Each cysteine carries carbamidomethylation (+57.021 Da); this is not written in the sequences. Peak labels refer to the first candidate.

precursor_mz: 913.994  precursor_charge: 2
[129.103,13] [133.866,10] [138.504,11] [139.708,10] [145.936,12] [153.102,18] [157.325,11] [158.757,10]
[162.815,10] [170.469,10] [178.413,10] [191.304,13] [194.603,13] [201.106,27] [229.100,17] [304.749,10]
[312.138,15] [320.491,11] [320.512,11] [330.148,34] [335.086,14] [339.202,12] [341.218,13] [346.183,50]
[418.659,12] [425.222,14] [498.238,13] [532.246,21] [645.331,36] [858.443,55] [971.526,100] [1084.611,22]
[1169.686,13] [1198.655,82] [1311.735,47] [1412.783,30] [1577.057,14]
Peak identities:
ion	m/z
y3	346.183
y5	532.246
y6	645.331
y8	858.443
y9	971.526
y10	1084.611
y11	1198.655
y12	1311.735
y13	1412.783
b5-18	498.238
int. PM-28	201.106
int. PM	229.100
int. PMT-18	312.138
int. PMT	330.148
int. INL	341.218
Potential peptides:
  VSPMTINLINVLADNGR, 99%
Modified residues: none | Bond coverage: 9 of 16 | Measured neutral mass: 1825.973 Da | Residues whose order the peaks leave open: V1-M4, N10-V11, A13-D14, N15-R17

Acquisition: This sample is of Sparus aurata origin. The digesting enzyme was trypsin. The instrument in this experiment was Q Exactive.